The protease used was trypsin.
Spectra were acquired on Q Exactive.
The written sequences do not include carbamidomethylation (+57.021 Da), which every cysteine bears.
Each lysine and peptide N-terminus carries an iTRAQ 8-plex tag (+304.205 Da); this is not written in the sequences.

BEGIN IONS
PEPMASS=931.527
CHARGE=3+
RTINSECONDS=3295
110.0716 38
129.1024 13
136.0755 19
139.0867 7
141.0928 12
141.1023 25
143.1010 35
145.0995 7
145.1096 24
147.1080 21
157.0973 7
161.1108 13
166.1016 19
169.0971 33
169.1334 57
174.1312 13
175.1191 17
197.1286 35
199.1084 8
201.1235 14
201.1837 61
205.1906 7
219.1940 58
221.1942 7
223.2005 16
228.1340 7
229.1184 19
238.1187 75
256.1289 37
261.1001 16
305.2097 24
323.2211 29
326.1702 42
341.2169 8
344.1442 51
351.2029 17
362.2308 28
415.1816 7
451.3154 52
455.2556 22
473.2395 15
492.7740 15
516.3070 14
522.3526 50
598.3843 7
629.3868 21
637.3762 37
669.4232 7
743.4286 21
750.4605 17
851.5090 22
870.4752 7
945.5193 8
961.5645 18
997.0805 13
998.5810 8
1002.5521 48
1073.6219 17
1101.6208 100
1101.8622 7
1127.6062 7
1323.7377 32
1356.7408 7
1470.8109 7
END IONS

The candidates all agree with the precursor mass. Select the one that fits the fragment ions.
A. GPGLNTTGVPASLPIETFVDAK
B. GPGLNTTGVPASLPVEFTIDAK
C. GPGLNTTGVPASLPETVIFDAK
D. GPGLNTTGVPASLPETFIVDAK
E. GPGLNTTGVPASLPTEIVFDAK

Which one? B, GPGLNTTGVPASLPVEFTIDAK.

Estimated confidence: 0.99
Annotation:
* 451.32 = y1
* 522.35 = y2
* 637.38 = y3
* 750.46 = y4
* 851.51 = y5
* 998.58 = y6
* 1127.61 = y7
* 1323.74 = y9
* 362.23 = b1
* 516.31 = b3
* 629.39 = b4
* 743.43 = b5
* 945.52 = b7
* 1002.55 = b8
* 1101.62 = b9
* 1356.74 = b12
* 1073.62 = a9
* 238.12 = internal PAS-H2O
* 256.13 = internal PAS
* 326.17 = internal PVE
* 473.24 = internal PVEF
* 305.21 = cleaved tag